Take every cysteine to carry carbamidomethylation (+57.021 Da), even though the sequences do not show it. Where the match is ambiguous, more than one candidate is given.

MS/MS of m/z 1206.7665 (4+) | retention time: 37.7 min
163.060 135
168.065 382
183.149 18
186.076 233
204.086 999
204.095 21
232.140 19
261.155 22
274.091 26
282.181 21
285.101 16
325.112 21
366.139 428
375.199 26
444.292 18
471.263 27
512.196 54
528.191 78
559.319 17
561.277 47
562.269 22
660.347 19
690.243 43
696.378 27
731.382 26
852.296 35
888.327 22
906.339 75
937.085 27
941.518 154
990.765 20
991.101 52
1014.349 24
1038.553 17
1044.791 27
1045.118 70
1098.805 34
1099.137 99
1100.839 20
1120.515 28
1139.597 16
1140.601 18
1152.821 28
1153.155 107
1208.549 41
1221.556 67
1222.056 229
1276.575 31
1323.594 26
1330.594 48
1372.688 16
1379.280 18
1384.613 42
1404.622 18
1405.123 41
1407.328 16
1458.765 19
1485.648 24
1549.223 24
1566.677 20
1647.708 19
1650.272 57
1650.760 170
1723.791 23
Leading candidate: not identified
Observed mass: 4823.037 Da

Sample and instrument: Tissue samples come in paired C and N pieces from nine donors (G2–G10), possibly cancer and adjacent normal tissue. Plasma and RB samples were processed in triplicate with additional pretreatment variants (SMSC, RPR). Cleavage enzyme: trypsin. Tandem mass spectra were obtained by HCD.